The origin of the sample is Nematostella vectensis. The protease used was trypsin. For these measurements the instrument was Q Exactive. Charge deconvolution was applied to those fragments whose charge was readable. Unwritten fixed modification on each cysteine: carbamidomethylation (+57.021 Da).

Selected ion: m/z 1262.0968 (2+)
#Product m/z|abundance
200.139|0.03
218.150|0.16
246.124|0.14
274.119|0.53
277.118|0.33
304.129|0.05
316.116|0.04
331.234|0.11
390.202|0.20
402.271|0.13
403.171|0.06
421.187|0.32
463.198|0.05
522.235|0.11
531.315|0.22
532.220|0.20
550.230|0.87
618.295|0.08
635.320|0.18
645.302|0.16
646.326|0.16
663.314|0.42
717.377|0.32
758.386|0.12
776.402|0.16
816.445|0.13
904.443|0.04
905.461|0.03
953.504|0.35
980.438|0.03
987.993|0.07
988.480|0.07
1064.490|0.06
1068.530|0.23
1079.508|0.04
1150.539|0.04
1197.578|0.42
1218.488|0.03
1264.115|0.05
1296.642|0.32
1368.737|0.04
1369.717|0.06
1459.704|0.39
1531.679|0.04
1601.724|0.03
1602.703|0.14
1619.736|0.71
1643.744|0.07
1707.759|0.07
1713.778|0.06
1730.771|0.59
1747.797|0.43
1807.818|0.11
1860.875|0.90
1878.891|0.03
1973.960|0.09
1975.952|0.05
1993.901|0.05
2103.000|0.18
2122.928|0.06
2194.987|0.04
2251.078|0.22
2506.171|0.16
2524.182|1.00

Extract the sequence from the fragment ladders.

With a charge of 2+, the precursor at m/z 1262.0968 amounts to 2522.179 Da as a neutral molecule.

y series, read from the C-terminus, starting from water plus a proton (19.018):
y2 218.150: +199.132 = a mass that would fit A + K
y3 331.234: +113.084 = L/I
y4 402.271: +71.037 = A
y5 531.315: +129.044 = E
y? 717.377: +186.062 = a mass that would fit W, or A + D, or E + G
y? 816.445: +99.068 = V
y? 953.504: +137.059 = H
y? 1068.530: +115.026 = D
y? 1197.578: +129.048 = E
y? 1296.642: +99.064 = V
y? 1459.704: +163.062 = Y
y? 1619.736: +160.032 = C(+57.02)
y? 1747.797: +128.061 = Q
y? 1860.875: +113.078 = L/I
y? 1973.960: +113.085 = L/I
y? 2103.000: +129.040 = E
Interval from the last y ion to the full peptide (MH+): 420.19 = a gap, left open

b ladder, starting at 1.007 for a proton, read from the N-terminus:
b2 274.119: +273.112 = a mass that would fit C(+57.02) + L/I, or S + W
b3 421.187: +147.068 = F
b4 550.230: +129.043 = E
b5 663.314: +113.084 = L/I
b6 776.402: +113.088 = L/I
b8 1064.490: +288.088 = a mass that would fit C(+57.02) + Q
b? 1707.759: +643.269 = a gap, left open

Partial sequence: (273.112 Da)FELLQCYVEDHV(186.062 Da)EAL(199.132 Da). L is written for L/I.

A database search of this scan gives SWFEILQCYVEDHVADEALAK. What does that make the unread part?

- SW: calculated 273.111, observed 273.112
- AD: calculated 186.064, observed 186.062
- AK: calculated 199.132, observed 199.132
The peptide's calculated mass is 2522.179 Da.

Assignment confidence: 99%
Fragment ions:
y2-H2O	200.139
y2	218.150
a2	246.124
b2	274.119
int. FE	277.118
int. ADE	316.116
y3	331.234
int. FEI	390.202
y4	402.271
b3	421.187
int. WFE	463.198
a4	522.235
y5	531.315
b4-H2O	532.220
b4	550.230
a5	635.320
b5-H2O	645.302
b5	663.314
y7	717.377
b6-H2O	758.386
b6	776.402
y8	816.445
y9	953.504
b8	1064.490
y10	1068.530
y11	1197.578
y12	1296.642
y13	1459.704
y14-H2O	1601.724
y14-NH3	1602.703
y14	1619.736
b13	1707.759
y15-NH3	1730.771
y15	1747.797
y16	1860.875
y17	1973.960
y18	2103.000